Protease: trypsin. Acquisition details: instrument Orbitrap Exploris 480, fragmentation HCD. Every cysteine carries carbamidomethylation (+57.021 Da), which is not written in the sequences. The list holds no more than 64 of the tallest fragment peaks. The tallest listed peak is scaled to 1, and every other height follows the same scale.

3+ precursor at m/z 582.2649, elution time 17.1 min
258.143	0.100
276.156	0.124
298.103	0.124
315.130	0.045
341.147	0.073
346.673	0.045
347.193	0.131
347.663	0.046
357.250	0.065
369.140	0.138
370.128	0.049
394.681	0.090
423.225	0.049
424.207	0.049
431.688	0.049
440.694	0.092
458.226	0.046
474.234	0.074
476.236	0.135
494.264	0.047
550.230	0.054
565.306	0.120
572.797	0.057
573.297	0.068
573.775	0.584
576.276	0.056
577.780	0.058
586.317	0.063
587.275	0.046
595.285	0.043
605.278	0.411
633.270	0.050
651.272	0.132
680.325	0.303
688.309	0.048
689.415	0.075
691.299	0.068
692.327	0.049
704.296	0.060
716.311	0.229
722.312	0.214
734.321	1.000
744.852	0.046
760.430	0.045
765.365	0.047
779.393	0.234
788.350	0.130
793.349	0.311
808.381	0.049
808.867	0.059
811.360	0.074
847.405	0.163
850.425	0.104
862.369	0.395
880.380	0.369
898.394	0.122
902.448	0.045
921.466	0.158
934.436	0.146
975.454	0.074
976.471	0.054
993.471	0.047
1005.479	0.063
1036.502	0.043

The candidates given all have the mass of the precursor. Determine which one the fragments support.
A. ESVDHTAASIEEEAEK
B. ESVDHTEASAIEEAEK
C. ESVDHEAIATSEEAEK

The answer is A, ESVDHTAASIEEEAEK.

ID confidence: confident, 99%
Fragment matches:
  734.321 y_6+
  605.278 y_5+
  880.380 b_9-H2O+
  793.349 b_8-H2O+
  716.311 y_6-H2O+
  722.312 b_7-H2O+
  847.405 y_7+
  934.436 y_8+
  476.236 y_4+
  651.272 b_6-H2O+
  347.193 y_3+
  276.156 y_2+
  898.394 b_9+
  258.143 y_2-H2O+
  440.694 b_9-H2O++
  811.360 b_8+
  1005.479 y_9+
  550.230 b_5-H2O+
  424.207 y_7++
  808.381 y_15++
  993.471 b_10-H2O+
  587.275 y_5-H2O+
  458.226 y_4-H2O+